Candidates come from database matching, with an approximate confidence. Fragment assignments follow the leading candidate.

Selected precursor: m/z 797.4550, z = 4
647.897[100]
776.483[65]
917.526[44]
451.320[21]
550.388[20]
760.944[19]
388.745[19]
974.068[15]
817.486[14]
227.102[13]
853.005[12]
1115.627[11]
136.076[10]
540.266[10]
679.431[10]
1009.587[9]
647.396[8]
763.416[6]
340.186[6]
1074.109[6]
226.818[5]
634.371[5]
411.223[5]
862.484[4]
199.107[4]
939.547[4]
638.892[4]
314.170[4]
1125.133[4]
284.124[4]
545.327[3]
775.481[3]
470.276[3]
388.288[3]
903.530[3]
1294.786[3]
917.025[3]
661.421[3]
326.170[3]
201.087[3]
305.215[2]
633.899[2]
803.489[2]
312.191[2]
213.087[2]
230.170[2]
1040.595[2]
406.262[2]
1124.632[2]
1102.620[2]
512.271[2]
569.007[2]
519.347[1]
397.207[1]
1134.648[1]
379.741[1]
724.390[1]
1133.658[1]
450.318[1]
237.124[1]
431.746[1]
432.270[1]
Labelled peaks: 451.320 -> y1 +K(+304.21), 550.388 -> y2 +V, 679.431 -> y3 +E, 776.483 -> y4 +P, 388.745 -> y4²⁺, 939.547 -> y5 +Y, 470.276 -> y5²⁺, 1040.595 -> y6 +T, 406.262 -> b1 +(+304.21)-T, 519.347 -> b2 +L, 634.371 -> b3 +D, 763.416 -> b4 +E, 862.484 -> b5 +V, 1294.786 -> b6 +K(+304.21), 647.897 -> b6²⁺, 760.944 -> b8²⁺ +PE, 817.486 -> b9²⁺ +I, 853.005 -> b10²⁺ +A, 917.526 -> b11²⁺ +E, 974.068 -> b12²⁺ +L, 1009.587 -> b13²⁺ +A, 1074.109 -> b14²⁺ +E, 1124.632 -> b15²⁺ +T, 661.421 -> y3-H2O, 379.741 -> y4-H2O²⁺, 638.892 -> b6-H2O²⁺, 1115.627 -> b15-H2O²⁺, 199.107 -> PE-CO internal, 201.087 -> AE internal, 227.102 -> PE internal, 314.170 -> EIA internal, 326.170 -> PEV internal, 340.186 -> PEI internal, 411.223 -> PEIA internal, 540.266 -> PEIAE internal, 136.076 -> immonium Y, 305.215 -> tag ion, 1125.133 -> b15²⁺ 13C
Proposed peptide: (+304.21)-TLDEVK(+304.21)PEIAELAETYPEVK(+304.21) - near certain, 99%
PTMs: a TMTpro tag on the N-terminus, a TMTpro tag on K6 and a TMTpro tag on K20
Formula: C126[13C]21H239N25[15N]6O45
Calculated monoisotopic mass: 3185.7893 Da
Precursor mass error: +0.5 ppm
Observed mass: 3185.791 Da
Residues the ladder does not order: P7-E8

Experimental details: The protein sample was treated with trypsin for digestion. Spectrometer: Orbitrap Fusion Lumos.